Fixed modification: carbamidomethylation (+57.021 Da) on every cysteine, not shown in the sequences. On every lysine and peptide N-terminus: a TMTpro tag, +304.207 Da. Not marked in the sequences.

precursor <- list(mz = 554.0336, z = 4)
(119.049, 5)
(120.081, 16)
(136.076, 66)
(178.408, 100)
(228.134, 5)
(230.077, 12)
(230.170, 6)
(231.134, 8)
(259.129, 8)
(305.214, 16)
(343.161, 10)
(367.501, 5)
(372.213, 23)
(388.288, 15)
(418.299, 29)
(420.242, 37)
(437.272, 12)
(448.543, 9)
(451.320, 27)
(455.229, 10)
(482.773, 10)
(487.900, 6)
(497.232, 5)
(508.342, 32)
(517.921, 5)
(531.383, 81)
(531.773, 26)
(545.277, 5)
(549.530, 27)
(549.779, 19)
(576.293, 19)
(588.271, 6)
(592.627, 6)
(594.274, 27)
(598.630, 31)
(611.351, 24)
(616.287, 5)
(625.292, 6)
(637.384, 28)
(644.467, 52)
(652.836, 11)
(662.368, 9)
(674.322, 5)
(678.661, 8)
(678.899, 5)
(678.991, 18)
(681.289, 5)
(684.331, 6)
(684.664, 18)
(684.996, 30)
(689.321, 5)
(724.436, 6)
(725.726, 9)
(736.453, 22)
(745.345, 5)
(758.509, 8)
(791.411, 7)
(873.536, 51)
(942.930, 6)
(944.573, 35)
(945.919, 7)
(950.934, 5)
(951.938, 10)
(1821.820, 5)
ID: unidentified

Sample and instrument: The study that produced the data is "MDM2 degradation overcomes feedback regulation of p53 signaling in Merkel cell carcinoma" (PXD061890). Sample origin: Homo sapiens. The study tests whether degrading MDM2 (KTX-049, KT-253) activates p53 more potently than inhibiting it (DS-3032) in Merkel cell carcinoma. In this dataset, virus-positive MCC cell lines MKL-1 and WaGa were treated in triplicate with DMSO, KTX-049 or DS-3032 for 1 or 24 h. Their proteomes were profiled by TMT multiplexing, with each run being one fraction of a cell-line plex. enzyme=trypsin. Spectra from Orbitrap Fusion Lumos, fragmentation method HCD.